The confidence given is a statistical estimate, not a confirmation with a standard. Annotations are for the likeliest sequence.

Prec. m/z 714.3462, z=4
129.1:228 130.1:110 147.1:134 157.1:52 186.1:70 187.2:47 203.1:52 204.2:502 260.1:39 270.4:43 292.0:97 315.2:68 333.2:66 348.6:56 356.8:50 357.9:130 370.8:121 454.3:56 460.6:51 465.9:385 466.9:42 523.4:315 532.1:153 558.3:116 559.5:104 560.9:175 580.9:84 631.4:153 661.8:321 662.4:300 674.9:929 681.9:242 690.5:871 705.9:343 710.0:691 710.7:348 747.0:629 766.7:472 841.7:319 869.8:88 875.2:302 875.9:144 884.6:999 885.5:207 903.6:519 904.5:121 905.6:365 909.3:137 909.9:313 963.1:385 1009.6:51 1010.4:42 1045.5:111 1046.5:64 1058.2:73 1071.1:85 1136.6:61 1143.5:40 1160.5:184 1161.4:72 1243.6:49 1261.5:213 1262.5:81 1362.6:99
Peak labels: 147.1 y1; 204.2 y2; 333.2 y3; 558.3 y5; 357.9 y6++; 465.9 y8++; 1045.5 y9; 523.4 y9++; 1160.5 y10; 580.9 y10++; 1261.5 y11; 631.4 y11++; 1362.6 y12; 1009.6 y18++; 1058.2 y19++; 705.9 y19+++; 292.0 b5++; 370.8 b7++; 560.9 b10++; 661.8 b12++; 690.5 b13++; 460.6 b13+++; 747.0 b14++; 532.1 b15+++; 905.6 b17++; 963.1 b18++; 1071.1 b20++; 841.7 b23+++; 884.6 b24+++; 903.6 b25+++; 186.1 y2-H2O; 315.2 y3-H2O; 1143.5 y10-NH3; 1243.6 y11-H2O; 129.1 a1 or y1-H2O; 766.7 y14++ or b21+++; 710.0 precursor-H2O++++; 1046.5 y9 isotope; 1161.4 y10 isotope; 1262.5 y11 isotope
Shortlist:
1. RAPTRGTPPWSDGLTTDDSERPQEGK - 99%
Molecular formula: C119H188N38O44 | Calculated monoisotopic mass: 2853.3642 Da | Error: -3.0 ppm | Explained intensity: 72% | Bonds covered: 16 of 25 | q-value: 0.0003

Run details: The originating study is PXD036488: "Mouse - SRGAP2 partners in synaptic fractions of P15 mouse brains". Sample from Mus musculus. Sample details: strain: Swiss; material: brain synaptic membrane fraction; time: postnatal day 15; extract: co-immunoprecipitation, on-bead tryptic digest. The digesting enzyme was trypsin. Fragmentation: HCD; instrument: Orbitrap Fusion. The fragment scans are low resolution (about ±0.5 m/z).